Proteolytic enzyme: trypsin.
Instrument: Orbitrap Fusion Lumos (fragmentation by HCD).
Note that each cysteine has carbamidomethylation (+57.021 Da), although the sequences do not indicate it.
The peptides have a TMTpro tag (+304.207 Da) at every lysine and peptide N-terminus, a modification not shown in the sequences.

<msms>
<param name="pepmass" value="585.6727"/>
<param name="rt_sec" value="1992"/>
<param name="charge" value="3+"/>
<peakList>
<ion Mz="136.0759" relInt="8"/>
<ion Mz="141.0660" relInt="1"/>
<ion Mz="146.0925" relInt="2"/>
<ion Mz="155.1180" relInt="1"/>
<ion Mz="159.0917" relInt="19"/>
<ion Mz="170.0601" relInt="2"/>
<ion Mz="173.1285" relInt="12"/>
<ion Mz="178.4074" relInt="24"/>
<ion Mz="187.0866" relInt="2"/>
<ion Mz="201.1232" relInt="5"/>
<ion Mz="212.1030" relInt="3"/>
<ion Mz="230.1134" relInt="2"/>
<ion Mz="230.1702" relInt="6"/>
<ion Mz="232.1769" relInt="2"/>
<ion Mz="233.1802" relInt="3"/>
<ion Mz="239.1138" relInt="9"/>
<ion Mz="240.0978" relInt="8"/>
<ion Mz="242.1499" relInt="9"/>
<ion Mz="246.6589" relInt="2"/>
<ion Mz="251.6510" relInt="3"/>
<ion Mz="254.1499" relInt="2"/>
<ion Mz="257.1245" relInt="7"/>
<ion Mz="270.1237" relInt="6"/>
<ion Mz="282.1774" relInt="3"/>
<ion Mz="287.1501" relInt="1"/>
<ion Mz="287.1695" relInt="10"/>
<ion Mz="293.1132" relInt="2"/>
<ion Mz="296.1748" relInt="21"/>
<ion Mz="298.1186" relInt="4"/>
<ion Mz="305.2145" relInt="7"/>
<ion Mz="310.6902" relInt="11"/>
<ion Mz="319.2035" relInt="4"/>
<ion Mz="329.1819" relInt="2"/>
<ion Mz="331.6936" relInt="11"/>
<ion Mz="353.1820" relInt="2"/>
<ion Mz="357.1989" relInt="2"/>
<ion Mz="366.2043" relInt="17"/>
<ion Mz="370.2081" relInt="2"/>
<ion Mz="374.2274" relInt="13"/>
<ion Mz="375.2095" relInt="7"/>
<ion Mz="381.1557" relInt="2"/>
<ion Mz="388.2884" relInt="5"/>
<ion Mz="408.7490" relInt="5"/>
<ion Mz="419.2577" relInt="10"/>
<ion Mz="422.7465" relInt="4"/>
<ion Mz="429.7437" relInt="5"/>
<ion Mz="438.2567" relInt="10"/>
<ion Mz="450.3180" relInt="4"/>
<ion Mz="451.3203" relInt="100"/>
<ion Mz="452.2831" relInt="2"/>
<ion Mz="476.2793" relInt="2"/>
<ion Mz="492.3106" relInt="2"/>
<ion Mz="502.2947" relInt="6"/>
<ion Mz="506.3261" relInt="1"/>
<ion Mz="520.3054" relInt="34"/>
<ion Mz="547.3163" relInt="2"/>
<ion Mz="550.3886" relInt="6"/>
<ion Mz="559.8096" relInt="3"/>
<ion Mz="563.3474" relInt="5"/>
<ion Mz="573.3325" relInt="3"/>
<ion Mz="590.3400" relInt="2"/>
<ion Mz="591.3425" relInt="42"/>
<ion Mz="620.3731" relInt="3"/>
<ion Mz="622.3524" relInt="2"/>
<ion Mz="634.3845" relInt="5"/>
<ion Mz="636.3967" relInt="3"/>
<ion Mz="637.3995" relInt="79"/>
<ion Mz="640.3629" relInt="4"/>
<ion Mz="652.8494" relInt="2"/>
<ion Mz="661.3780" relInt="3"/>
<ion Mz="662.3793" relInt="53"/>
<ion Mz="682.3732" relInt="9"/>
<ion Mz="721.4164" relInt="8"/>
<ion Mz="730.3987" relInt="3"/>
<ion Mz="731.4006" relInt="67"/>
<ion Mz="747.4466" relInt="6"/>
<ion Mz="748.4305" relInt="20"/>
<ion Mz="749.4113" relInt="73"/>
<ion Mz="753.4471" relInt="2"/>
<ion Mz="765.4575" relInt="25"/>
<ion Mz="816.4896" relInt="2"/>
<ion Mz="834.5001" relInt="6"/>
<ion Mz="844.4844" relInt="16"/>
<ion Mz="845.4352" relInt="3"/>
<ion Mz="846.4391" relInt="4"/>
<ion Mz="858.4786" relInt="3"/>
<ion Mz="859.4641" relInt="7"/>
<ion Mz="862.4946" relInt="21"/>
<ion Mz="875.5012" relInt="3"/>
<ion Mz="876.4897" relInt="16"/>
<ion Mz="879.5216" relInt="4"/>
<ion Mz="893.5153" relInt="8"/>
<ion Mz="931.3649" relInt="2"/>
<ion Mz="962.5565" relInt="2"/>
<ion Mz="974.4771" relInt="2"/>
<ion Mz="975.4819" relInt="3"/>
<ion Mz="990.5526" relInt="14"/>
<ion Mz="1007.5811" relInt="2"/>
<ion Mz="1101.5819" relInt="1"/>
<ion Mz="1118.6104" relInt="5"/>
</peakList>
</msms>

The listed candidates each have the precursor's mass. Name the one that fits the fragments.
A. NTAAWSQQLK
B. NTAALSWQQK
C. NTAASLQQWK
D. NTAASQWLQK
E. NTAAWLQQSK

NTAASLQQWK, listed as C.

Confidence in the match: near certain
What each peak is: 451.3203: y1 | 637.3995: y2 | 749.4113: b5 | 731.4006: b5-H2O | 662.3793: b4 | 591.3425: b3 | 520.3054: b2 | 765.4575: y3 | 862.4946: b6 | 748.4305: y3-NH3 | 159.0917: imm. W | 876.4897: y4-NH3 | 844.4844: b6-H2O | 990.5526: b7 | 173.1285: int SL-CO | 310.6902: y2-NH3²⁺ | 419.2577: b1 | 242.1499: int LQ | 893.5153: y4 | 721.4164: a5 | 257.1245: int QQ | 305.2145: tag ion | 747.4466: y3-H2O | 834.5001: a6 | 502.2947: b2-H2O | 201.1232: int SL | 1118.6104: b8 | 563.3474: a3 | 634.3845: a4 | 319.2035: y2²⁺ | 212.1030: int AAS-H2O | 573.3325: b3-H2O | 875.5012: y4-H2O | 620.3731: y2-NH3 | 230.1134: int AAS | 962.5565: a7 | 329.1819: int SLQ | 492.3106: a2 | 370.2081: int LQQ | 547.3163: y6²⁺ | 1101.5819: b8-NH3